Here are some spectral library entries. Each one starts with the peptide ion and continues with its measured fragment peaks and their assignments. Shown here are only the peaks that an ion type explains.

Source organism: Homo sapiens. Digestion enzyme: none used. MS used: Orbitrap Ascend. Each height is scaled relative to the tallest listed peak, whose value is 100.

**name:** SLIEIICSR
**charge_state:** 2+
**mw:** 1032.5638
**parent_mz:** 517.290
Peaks
(173.129, 55) a2
(175.119, 3) y1
(199.181, 7) internal-LI-CO
(201.124, 17) b2
(215.139, 9) internal-IE-CO
(227.176, 3) internal-LI
(243.134, 16) internal-IE
(262.151, 1) y2
(314.208, 5) b3
(348.133, 2) y3-NH3
(356.219, 3) internal-LIE
(365.161, 11) y3
(415.255, 2) a4
(417.231, 4) y7²⁺
(425.240, 3) b4-H2O
(443.252, 8) b4
(478.245, 33) y4
(556.332, 2) b5
(591.329, 59) y5
(702.360, 6) y6-H2O
(720.371, 100) y6
(833.456, 73) y7
$$$$
Probability correct: 0.99

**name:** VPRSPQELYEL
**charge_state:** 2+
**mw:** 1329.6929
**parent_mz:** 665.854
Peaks
(132.102, 6) y1
(136.076, 42) Y immonium
(197.129, 12) b2
(243.134, 47) y2-H2O
(261.146, 7) y2
(265.119, 10) internal-YE-CO
(293.114, 19) internal-YE
(353.230, 4) b3
(406.199, 4) y3-H2O
(424.209, 6) y3
(440.258, 4) b4
(535.789, 4) b9²⁺
(616.322, 4) y10²⁺
(695.351, 13) internal-PRSPQE
(766.424, 7) a7
(794.415, 71) b7
(879.507, 7) a8
(907.500, 100) b8
(1042.569, 17) a9
(1070.566, 45) b9
(1199.602, 20) b10
$$$$
Probability correct: 0.99

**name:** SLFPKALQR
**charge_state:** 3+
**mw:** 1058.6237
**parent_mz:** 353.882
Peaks
(120.081, 37) F immonium
(173.129, 68) a2
(175.119, 7) y1
(201.124, 4) b2
(226.156, 7) internal-PK
(303.178, 4) y2
(308.202, 8) y5²⁺
(416.262, 14) y3
(487.299, 51) y4
(615.394, 51) y5
(712.446, 100) y6
(859.514, 26) y7
$$$$
Probability correct: 0.99

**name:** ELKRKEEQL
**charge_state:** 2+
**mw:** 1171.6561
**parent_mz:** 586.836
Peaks
(215.139, 1) a2
(456.767, 1) y7-H2O²⁺
(465.772, 2) y7²⁺
(895.499, 3) b7-H2O
(913.510, 3) b7
(930.539, 2) y7
(1023.561, 8) b8-H2O
(1041.569, 10) b8
(1043.622, 4) y8
(1172.665, 100) p
$$$$
Probability correct: 0.99